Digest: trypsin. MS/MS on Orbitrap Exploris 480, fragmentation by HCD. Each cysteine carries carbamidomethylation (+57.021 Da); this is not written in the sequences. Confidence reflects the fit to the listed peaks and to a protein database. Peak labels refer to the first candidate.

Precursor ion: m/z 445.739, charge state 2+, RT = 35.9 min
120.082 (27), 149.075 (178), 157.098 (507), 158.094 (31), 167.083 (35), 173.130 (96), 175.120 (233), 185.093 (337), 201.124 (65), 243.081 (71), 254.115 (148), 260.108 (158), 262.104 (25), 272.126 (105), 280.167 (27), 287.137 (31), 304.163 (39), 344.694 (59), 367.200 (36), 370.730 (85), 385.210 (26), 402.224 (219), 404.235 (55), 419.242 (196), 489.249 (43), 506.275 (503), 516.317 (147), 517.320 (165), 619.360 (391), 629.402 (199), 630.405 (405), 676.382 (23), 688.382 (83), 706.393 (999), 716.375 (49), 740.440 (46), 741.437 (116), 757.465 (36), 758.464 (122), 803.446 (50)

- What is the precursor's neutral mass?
  It comes to 889.463 Da, via (m/z − 1.00728) × 2.

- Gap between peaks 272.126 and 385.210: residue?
  The residue mass of leucine or isoleucine (L/I) is 113.084, which matches the gap of 113.084.

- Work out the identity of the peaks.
  175.120	y1 +R
419.242	y3 +PF
506.275	y4 +S
619.360	y5 +L
706.393	y6 +S
803.446	y7 +P
402.224	y7^2
185.093	b2 +SP
272.126	b3 +S
385.210	b4 +L
158.094	y1-NH3
489.249	y4-NH3
688.382	y6-H2O
344.694	y6-H2O^2
167.083	b2-H2O
254.115	b3-H2O
367.200	b4-H2O
157.098	a2
173.130	internal SL-CO
201.124	internal SL
120.082	immonium F

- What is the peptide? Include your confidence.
  SPSLSPFR
How sure: very high
Other possibilities: -

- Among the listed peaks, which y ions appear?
  y1, y3, y4, y5, y6 and y7.

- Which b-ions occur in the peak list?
  b2, b3 and b4.

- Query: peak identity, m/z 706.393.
  m/z 706.393 = y6; the last 6 residues (SLSPFR), charge 1+.